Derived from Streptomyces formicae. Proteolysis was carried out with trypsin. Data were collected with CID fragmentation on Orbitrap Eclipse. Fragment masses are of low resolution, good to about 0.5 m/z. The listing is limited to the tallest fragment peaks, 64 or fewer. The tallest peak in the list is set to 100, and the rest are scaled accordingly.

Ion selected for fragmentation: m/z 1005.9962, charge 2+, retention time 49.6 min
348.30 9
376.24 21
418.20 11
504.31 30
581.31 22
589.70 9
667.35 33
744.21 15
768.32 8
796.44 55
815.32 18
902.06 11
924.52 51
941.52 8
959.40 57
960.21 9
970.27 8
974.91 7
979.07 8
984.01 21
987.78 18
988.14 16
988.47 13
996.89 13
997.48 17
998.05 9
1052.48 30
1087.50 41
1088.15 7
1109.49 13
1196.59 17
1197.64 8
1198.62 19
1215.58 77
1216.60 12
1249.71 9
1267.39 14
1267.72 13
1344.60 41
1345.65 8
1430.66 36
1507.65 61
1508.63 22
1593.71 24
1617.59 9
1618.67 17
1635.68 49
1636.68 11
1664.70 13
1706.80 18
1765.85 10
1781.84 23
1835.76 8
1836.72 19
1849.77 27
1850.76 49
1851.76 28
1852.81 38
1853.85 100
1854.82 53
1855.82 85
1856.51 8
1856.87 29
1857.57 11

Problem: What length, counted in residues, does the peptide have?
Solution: 15 amino acid residues.

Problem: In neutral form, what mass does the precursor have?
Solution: That works out to 2009.978 Da: (m/z − 1.00728) × 2.

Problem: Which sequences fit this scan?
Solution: (+304.21)-AQYEQQGSAYYATAR (0.99)

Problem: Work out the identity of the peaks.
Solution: 348.30 = a1+, 376.24 = b1+, 418.20 = y4+, 504.31 = b2+, 581.31 = y5+, 667.35 = b3+, 744.21 = y6+, 768.32 = a4+, 796.44 = b4+, 815.32 = y7+, 924.52 = b5+, 941.52 = y9-H2O+, 959.40 = y9+, 960.21 = y9+ 13C, 996.89 = parent-H2O++, 1052.48 = b6+, 1087.50 = y10+, 1109.49 = b7+, 1196.59 = b8+, 1197.64 = b8+ 13C, 1198.62 = y11-NH3+, 1215.58 = y11+, 1216.60 = y11+ 13C, 1267.72 = b9+, 1344.60 = y12+, 1345.65 = y12+ 13C, 1430.66 = b10+, 1507.65 = y13+, 1508.63 = y13+ 13C, 1593.71 = b11+, 1618.67 = y14-NH3+, 1635.68 = y14+, 1636.68 = y14+ 13C, 1664.70 = b12+, 1765.85 = b13+, 1836.72 = b14+

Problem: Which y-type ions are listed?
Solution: y4, y5, y6, y7, y9, y10, y11, y12, y13 and y14.

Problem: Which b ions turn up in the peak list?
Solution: b1, b2, b3, b4, b5, b6, b7, b8, b9, b10, b11, b12, b13 and b14.

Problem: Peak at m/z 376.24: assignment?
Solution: It is b1+ at m/z 376.24: the first residue (A), charge 1+.

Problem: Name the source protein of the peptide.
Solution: Methylcrotonyl-CoA carboxylase carboxyl transferase subunit (KY5_2916, A0A291Q923), residues 486 to 500.